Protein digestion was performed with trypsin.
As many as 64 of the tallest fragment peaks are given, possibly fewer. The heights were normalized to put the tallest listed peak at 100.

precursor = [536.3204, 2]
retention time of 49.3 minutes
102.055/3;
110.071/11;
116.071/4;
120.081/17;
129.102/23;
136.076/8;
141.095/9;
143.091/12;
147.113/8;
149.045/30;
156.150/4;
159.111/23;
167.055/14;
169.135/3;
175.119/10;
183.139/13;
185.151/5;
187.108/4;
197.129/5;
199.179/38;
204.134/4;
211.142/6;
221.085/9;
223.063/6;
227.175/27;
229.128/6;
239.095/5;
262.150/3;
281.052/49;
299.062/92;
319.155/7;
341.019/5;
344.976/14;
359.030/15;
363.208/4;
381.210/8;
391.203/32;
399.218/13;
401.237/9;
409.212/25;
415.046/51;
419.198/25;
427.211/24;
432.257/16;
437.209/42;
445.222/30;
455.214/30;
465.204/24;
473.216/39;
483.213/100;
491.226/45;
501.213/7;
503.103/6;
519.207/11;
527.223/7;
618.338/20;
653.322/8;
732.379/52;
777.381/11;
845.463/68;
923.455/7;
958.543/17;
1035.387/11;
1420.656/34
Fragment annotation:
175.119 y1
262.150 y2
432.257 y4
618.338 y5
732.379 y6
845.463 y7
958.543 y8
227.175 b2
199.179 a2
Best candidate: ILINWGLSR
Confidence: almost certain, 99%
PTMs: none | Formula: C50H82N14O12 | Explained intensity: 20% | Cleavages seen: 7 of 8 | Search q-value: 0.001 | Measured neutral mass: 1070.626 Da